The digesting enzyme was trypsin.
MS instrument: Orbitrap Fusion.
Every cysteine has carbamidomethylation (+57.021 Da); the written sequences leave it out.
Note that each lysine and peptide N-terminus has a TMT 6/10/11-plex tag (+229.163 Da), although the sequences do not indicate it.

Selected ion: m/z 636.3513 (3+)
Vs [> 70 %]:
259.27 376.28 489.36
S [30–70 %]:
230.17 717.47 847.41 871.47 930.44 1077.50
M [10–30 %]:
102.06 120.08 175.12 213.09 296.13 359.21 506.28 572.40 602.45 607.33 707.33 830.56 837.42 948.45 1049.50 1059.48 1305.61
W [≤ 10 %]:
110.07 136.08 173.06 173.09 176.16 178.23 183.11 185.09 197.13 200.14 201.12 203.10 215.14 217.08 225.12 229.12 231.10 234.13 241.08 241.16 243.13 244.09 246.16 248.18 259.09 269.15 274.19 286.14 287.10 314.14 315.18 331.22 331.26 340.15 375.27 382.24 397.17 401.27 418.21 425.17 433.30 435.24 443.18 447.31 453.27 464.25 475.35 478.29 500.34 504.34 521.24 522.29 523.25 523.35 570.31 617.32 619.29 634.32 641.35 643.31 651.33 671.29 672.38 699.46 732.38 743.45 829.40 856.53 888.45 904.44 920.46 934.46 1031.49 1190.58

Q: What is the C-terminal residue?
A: K, that is, lysine.

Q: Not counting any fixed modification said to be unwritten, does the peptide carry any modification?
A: No modification to report.

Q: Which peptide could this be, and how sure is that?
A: EFEPDTELDLLK (very high, 99%)

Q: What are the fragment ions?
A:
376.28	y1
489.36	y2
847.41	b5
1077.50	b7
717.47	y4
930.44	b6-H2O
230.17	whole tag
602.45	y3
948.45	b6
1305.61	b9
506.28	b2
1059.48	b7-H2O
607.33	a3
296.13	internal-PDT-H2O
120.08	Imm-F
102.06	Imm-E
359.21	b1
830.56	y5
1049.50	a7
213.09	internal-PD
231.10	internal-TE
201.12	internal-LD-CO
229.12	internal-LD
215.14	internal-EL-CO
314.14	internal-PDT
920.46	a6
829.40	b5-H2O
478.29	a2
617.32	b3-H2O
699.46	y4-H2O
671.29	internal-PDTELD
217.08	internal-DT
185.09	internal-PD-CO
331.22	a1
225.12	internal-EL-H2O
203.10	internal-TE-CO
732.38	b4
1190.58	b8
243.13	internal-EL
443.18	internal-EPDT

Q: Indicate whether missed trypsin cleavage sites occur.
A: No site was missed.

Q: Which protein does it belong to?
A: Adenine deaminase (adeC, P39761), residues 419 to 430.

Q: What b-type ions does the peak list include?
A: b1, b2, b4, b5, b6, b7, b8 and b9.

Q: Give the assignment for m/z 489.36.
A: The peak at m/z 489.36 belongs to y2, i.e. the last 2 residues (LK), charge 1+.